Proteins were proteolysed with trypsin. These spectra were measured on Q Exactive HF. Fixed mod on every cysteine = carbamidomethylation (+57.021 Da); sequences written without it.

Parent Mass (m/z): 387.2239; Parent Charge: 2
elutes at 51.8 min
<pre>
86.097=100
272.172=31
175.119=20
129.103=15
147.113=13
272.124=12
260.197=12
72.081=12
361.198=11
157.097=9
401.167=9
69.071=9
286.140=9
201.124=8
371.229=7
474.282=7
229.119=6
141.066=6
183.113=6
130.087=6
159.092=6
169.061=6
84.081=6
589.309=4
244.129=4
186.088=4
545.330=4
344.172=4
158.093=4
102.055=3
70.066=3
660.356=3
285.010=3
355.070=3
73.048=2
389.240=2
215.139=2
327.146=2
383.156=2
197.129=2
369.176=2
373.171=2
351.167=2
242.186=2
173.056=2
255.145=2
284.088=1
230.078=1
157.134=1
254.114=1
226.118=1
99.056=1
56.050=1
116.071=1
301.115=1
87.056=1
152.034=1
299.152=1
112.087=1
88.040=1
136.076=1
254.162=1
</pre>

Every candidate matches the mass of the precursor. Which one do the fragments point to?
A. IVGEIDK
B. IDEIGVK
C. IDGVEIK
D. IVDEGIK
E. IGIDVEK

C, which is IDGVEIK. A count of matched b and y ions gives 2 for A, 4 for B, 7 for C, 3 for D and 2 for E.

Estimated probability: 0.98
Peak assignments:
147.11: y1
260.20: y2
389.24: y3
545.33: y5
660.36: y6
229.12: b2
286.14: b3
129.10: y1-H2O
130.09: y1-NH3
242.19: y2-H2O
371.23: y3-H2O
201.12: a2
157.10: int GV
173.06: int DG
272.12: int DGV
401.17: int DGVE
72.08: imm. V
84.08: imm. K-NH3
86.10: imm. L/I
88.04: imm. D
102.06: imm. E